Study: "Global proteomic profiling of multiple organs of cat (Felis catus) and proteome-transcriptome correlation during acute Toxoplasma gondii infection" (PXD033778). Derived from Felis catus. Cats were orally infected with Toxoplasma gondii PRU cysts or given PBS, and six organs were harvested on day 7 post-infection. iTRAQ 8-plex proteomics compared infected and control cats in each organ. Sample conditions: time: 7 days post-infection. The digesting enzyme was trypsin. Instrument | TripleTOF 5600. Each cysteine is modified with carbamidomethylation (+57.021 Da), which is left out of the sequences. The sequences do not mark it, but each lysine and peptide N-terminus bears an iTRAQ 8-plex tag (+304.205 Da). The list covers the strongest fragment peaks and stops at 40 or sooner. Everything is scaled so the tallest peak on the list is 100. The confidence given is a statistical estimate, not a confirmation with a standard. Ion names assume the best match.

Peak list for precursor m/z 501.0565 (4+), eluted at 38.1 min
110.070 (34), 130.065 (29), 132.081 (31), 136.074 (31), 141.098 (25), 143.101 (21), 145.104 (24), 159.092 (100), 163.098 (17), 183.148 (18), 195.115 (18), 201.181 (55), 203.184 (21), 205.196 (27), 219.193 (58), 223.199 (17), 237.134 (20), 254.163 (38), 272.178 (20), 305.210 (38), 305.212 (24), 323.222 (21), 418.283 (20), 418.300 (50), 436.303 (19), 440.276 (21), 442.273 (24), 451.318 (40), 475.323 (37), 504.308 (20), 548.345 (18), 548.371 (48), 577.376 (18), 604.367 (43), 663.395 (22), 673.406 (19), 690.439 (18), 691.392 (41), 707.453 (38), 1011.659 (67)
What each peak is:
451.318  y1
548.371  y2
1011.659  y6
418.300  b1
475.323  b2
604.367  b3
691.392  b4
690.439  y9-H2O²⁺
663.395  a4
159.092  immonium W
305.212  whole tag
Ranking:
1) LGESWLPRPIPK	confident
PTMs: only the fixed ones; Molecular formula: C80[13C]14H153N23[15N]2O22; Calculated mass: 2000.2032 Da; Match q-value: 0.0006; Neutral mass: 2000.197 Da